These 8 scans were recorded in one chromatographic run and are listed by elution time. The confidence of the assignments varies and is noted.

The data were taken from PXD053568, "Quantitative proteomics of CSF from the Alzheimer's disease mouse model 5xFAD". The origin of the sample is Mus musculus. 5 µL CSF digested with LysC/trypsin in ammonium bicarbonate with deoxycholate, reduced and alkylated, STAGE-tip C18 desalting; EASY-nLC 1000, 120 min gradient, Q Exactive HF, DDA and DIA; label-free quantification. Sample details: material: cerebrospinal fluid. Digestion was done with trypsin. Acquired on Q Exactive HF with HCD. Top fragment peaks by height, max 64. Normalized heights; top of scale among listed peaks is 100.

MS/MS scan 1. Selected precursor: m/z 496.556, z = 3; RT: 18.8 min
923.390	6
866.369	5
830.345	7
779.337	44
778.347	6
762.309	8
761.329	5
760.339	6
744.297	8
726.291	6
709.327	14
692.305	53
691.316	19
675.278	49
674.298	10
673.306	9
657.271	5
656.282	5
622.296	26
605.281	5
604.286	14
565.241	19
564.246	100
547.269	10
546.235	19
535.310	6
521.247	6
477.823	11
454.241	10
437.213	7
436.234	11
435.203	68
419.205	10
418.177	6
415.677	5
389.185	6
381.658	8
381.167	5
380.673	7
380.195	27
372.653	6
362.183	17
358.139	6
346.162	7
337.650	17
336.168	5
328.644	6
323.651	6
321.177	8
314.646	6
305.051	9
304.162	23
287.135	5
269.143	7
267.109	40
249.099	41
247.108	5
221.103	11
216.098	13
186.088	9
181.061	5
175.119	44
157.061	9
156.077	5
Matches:
  EHLGQGSSQEMER 75%
  something else 25%
Fragment assignments: 175.119 (y1); 304.162 (y2); 435.203 (y3); 564.246 (y4); 692.305 (y5); 779.337 (y6); 866.369 (y7); 923.390 (y8); 267.109 (b2); 380.195 (b3); 437.213 (b4); 622.296 (b6); 709.327 (b7); 657.271 (b12^2); 287.135 (y2-NH3); 418.177 (y3-NH3); 546.235 (y4-H2O); 674.298 (y5-H2O); 675.278 (y5-NH3); 337.650 (y5-H2O^2); 761.329 (y6-H2O); 762.309 (y6-NH3); 381.167 (y6-H2O^2); 381.658 (y6-NH3^2); 249.099 (b2-H2O); 362.183 (b3-H2O); 419.205 (b4-H2O); 547.269 (b5-H2O); 604.286 (b6-H2O); 691.316 (b7-H2O); 346.162 (b7-H2O^2); 778.347 (b8-H2O); 186.088 (int. GQ); 216.098 (int. SQ); 436.234 (int. HLGQ)

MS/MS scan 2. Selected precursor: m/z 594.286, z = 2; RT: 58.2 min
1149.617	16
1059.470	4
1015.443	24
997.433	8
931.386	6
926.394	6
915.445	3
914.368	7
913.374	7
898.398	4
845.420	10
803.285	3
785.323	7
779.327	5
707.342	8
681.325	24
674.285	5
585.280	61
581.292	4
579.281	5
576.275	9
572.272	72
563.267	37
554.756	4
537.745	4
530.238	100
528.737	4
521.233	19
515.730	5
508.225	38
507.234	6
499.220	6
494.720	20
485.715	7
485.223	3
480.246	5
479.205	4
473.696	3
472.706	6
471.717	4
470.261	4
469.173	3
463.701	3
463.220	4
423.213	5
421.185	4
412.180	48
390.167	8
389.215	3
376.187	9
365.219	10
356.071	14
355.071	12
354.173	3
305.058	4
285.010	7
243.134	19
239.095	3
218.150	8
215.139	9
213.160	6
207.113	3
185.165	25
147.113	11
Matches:
  LVQEVTDFAK + a calcium ion in place of two protons (+37.947 Da) (site open) 75%
  something else 25%
Fragment assignments: 147.113 (y1); 218.150 (y2); 365.219 (y3); 480.246 (y4); 581.292 (y5); 537.745 (y9^2); 213.160 (b2); 463.220 (y4-NH3); 479.205 (y8-H2O^2); 528.737 (y9-H2O^2); 185.165 (a2); 585.280 (prec-H2O^2)

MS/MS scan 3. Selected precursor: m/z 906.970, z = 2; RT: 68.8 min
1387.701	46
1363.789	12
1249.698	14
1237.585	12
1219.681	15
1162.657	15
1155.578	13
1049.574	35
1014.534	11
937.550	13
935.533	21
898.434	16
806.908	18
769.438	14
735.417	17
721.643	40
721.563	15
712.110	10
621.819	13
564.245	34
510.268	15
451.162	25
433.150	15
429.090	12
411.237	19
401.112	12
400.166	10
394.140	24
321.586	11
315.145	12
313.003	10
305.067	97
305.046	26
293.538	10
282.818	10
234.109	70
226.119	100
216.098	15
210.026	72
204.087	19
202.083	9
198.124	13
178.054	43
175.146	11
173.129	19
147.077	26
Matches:
  SLPQPQK[Carbamidomethyl]VNSILGC[Carbamidomethyl]SQ 70%
  something else 30%
Fragment assignments: 147.077 (y1); 234.109 (y2); 394.140 (y3); 451.162 (y4); 564.245 (y5); 1387.701 (y12); 806.908 (y14^2); 935.533 (b8); 1049.574 (b9); 1249.698 (b11); 216.098 (y2-H2O); 433.150 (y4-H2O); 173.129 (a2); 411.237 (int. PQK[Carbamidomethyl]); 735.417 (int. PQPQK[Carbamidomethyl]V)

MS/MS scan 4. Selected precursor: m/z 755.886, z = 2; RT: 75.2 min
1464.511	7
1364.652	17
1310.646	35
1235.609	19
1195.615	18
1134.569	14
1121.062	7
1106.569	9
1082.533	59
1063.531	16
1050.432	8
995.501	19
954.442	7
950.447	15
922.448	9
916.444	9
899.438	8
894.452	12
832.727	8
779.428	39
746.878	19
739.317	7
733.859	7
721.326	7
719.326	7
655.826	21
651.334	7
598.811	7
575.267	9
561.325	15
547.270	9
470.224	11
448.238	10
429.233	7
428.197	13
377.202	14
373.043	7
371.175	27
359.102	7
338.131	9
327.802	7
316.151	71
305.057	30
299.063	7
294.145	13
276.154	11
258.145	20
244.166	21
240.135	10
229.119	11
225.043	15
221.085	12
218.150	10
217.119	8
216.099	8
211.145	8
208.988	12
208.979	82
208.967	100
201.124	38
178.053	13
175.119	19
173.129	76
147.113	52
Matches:
  SLDLSTDPVLATEK and a sodium ion in place of a proton (+21.982 Da), position not fixed by the fragments 90%
Fragment assignments: 147.113 (y1); 276.154 (y2); 377.202 (y3); 448.238 (y4); 561.325 (y5); 894.452 (y8); 995.501 (y9); 1082.533 (y10); 1195.615 (y11); 1310.646 (y12); 655.826 (y12^2); 201.124 (b2); 316.151 (b3); 429.233 (b4); 950.447 (b9); 1063.531 (b10); 1134.569 (b11); 1235.609 (b12); 1364.652 (b13); 258.145 (y2-H2O); 173.129 (a2); 922.448 (a9); 1106.569 (a11); 746.878 (prec-H2O^2); 229.119 (int. LD)

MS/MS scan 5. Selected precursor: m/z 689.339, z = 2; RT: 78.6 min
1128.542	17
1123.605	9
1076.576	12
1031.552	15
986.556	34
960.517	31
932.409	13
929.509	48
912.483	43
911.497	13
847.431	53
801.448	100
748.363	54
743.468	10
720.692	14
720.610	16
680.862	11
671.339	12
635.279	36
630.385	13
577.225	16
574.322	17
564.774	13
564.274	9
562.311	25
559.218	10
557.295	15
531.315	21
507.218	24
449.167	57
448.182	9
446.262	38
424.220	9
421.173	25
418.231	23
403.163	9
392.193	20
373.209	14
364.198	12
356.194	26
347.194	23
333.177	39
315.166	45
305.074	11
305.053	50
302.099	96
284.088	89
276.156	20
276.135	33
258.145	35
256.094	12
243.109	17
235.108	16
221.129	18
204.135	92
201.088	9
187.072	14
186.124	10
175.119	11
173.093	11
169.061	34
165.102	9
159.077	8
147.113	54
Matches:
  [Formyl]-GTDFQLNQLEGK 90%
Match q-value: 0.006
Order not fixed by the main ion series: G1-T2, L6-N7
Fragment assignments: 147.113 (y1); 204.135 (y2); 333.177 (y3); 446.262 (y4); 574.322 (y5); 801.448 (y7); 929.509 (y8); 1076.576 (y9); 187.072 (b2); 302.099 (b3); 449.167 (b4); 577.225 (b5); 932.409 (b8); 186.124 (y2-H2O); 315.166 (y3-H2O); 557.295 (y5-NH3); 671.339 (y6-NH3); 911.497 (y8-H2O); 912.483 (y8-NH3); 169.061 (b2-H2O); 284.088 (b3-H2O); 559.218 (b5-H2O); 159.077 (a2); 421.173 (a4); 243.109 (int. NQ); 276.135 (int. FQ); 356.194 (int. QLN)

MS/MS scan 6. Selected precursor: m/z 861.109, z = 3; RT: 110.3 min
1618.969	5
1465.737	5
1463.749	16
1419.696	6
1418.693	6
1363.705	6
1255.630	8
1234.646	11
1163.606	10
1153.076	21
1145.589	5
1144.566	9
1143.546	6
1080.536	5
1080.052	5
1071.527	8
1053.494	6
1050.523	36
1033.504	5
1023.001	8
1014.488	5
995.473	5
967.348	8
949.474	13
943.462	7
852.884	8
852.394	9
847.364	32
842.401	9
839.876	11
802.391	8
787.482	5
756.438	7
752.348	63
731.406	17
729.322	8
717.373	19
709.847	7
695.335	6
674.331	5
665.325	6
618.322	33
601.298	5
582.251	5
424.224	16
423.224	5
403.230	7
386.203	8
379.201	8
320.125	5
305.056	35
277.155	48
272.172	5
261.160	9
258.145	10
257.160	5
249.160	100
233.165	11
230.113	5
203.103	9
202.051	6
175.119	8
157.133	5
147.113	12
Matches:
  YIFIDESHITQALTW[Dioxidation]LSQQQK 90%
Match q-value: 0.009
Order not fixed by the main ion series: Y1-I2, D5-I9, T10-Q11, S17-Q18
Fragment assignments: 147.113 (y1); 403.230 (y3); 618.322 (y5); 731.406 (y6); 949.474 (y7); 1050.523 (y8); 1163.606 (y9); 1234.646 (y10); 1463.749 (y12); 1023.001 (y17^2); 1153.076 (y19^2); 277.155 (b2); 424.224 (b3); 674.331 (b11^2); 1418.693 (b12); 709.847 (b12^2); 257.160 (y2-H2O); 258.145 (y2-NH3); 386.203 (y3-NH3); 601.298 (y5-NH3); 1033.504 (y8-NH3); 1145.589 (y9-H2O); 1014.488 (y17-NH3^2); 1144.566 (y19-NH3^2); 665.325 (b11-H2O^2); 249.160 (a2); 230.113 (int. TQ); 233.165 (int. IF-CO); 261.160 (int. IF); 320.125 (int. TW[Dioxidation]); 1419.696 (b12+i)

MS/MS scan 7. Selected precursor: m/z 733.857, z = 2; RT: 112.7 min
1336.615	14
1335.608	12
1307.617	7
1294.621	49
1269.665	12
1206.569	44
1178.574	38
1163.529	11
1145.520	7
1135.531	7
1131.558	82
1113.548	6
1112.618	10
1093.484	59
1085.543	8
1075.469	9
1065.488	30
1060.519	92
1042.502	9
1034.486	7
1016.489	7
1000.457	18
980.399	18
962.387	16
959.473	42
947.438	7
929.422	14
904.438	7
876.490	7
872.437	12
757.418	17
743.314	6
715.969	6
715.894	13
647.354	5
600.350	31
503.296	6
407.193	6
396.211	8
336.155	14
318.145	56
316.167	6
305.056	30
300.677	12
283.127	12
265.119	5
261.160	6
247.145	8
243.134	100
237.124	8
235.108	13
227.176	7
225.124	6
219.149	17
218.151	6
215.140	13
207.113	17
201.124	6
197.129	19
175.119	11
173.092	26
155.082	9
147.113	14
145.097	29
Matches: no peptide assigned

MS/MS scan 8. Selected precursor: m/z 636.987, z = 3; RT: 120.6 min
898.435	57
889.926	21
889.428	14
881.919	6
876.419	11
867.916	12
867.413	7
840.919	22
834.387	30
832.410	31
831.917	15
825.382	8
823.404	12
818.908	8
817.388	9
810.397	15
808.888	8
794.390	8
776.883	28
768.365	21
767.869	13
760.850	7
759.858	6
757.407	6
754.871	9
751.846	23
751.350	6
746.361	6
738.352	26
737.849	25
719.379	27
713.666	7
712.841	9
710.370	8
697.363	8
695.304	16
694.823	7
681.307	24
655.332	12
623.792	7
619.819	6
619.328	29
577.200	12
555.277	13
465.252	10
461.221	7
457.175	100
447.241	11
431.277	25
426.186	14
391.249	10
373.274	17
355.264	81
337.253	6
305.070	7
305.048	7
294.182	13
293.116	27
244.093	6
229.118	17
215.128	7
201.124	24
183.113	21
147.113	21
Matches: unidentified